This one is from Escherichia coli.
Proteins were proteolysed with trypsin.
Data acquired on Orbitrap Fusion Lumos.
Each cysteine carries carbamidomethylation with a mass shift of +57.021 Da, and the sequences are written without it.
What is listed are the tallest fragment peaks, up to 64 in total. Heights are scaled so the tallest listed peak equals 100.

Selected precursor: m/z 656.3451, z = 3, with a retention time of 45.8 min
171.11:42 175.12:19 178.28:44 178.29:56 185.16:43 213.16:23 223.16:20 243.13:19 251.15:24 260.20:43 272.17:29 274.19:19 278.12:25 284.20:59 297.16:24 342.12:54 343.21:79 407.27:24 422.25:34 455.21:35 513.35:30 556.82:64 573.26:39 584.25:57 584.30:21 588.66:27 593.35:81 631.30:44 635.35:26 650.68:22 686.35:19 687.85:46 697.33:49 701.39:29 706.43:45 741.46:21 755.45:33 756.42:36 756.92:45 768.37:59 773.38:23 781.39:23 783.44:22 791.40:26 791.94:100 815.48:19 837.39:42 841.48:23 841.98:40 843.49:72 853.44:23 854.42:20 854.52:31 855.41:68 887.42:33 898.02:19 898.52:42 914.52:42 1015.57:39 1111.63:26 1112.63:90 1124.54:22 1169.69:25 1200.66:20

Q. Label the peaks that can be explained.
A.
260.20  y_2 +LK
407.27  y_3 +F
593.35  y_4 +W
706.43  y_5 +I
843.49  y_6 +H
422.25  y_6(2+)
914.52  y_7 +A
1015.57  y_8 +T
1112.63  y_9 +P
556.82  y_9(2+)
342.12  b_3 +M(ox)GH
455.21  b_4 +I
584.25  b_5 +E
697.33  b_6 +L
768.37  b_7 +A
855.41  b_8 +S
1124.54  b_11 +PTA
631.30  b_12(2+) +H
687.85  b_13(2+) +I
854.42  b_15(2+) +WF
278.12  b_3-64
791.40  b_8-64
837.39  b_8-18
223.16  internal-HI-28
243.13  internal-IE
251.15  internal-HI
584.30  internal-HIWF

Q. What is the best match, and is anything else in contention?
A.
  M(ox)GHIELASPTAHIWFLK (99%)

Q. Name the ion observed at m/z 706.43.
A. m/z 706.43 is due to y_5, that is, the last 5 residues (IWFLK), charge 1+.

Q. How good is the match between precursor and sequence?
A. Error 0.0 ppm vs. calculated m/z 656.3451.